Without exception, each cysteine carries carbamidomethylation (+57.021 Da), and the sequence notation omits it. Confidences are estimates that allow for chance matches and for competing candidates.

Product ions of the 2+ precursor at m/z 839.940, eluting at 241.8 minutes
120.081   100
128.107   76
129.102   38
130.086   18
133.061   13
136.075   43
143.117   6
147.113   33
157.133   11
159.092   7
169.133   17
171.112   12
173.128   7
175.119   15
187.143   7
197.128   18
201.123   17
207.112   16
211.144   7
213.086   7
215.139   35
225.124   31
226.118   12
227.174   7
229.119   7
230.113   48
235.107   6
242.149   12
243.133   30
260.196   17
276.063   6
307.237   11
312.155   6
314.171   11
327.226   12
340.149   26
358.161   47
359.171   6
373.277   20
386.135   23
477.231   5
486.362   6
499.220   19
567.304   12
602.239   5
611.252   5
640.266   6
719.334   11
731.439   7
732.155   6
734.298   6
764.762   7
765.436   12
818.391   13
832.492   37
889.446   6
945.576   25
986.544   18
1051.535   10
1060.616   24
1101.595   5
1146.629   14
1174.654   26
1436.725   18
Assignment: (+42.01)-LSDFNDITNMLLLK
Match confidence: almost certain, 99%
Modifications: acetylation on the N-terminus
Molecular formula: C75H123N17O24S
Theoretical neutral mass: 1677.8648 Da
Intensity explained: 58%
Neutral mass: 1677.865 Da
Peak annotations:
120.081   100 "imm F"
128.107   76 "a1"
129.102   38 "y1-18"
130.086   18 "y1-17"
133.061   13 "unknown"
136.075   43 "unknown"
143.117   6 "unknown"
147.113   33 "y1"
157.133   11 "unknown"
159.092   7 "unknown"
169.133   17 "unknown"
171.112   12 "unknown"
173.128   7 "unknown"
175.119   15 "unknown"
187.143   7 "unknown"
197.128   18 "unknown"
201.123   17 "int(DI-28)"
207.112   16 "unknown"
211.144   7 "unknown"
213.086   7 "unknown"
215.139   35 "a2"
225.124   31 "b2-18"
226.118   12 "unknown"
227.174   7 "int(LL)"
229.119   7 "int(DI)"
230.113   48 "unknown"
235.107   6 "unknown"
242.149   12 "unknown"
243.133   30 "b2"
260.196   17 "y2"
276.063   6 "unknown"
307.237   11 "unknown"
312.155   6 "unknown"
314.171   11 "unknown"
327.226   12 "unknown"
340.149   26 "b3-18"
358.161   47 "b3"
359.171   6 "int(NML)"
373.277   20 "y3"
386.135   23 "unknown"
477.231   5 "unknown"
486.362   6 "y4"
499.220   19 "unknown"
567.304   12 "unknown"
602.239   5 "b5-17"
611.252   5 "unknown"
640.266   6 "unknown"
719.334   11 "unknown"
731.439   7 "y6"
732.155   6 "unknown"
734.298   6 "b6"
764.762   7 "unknown"
765.436   12 "unknown"
818.391   13 "unknown"
832.492   37 "y7"
889.446   6 "unknown"
945.576   25 "y8"
986.544   18 "unknown"
1051.535   10 "unknown"
1060.616   24 "y9"
1101.595   5 "unknown"
1146.629   14 "unknown"
1174.654   26 "y10"
1436.725   18 "y12"

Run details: Sample source (organism): Homo sapiens. Sample details: strain: OVISE; material: cultured cells; genotype: ARID1A mutant with tet-inducible wild-type ARID1A; treatment: doxycycline (ARID1A induction); dose: 1 µg/ml; time: 96 h; medium: RPMI 1640 with 10% fetal calf serum. The peptides result from digestion with trypsin. How were the ions fragmented? By HCD.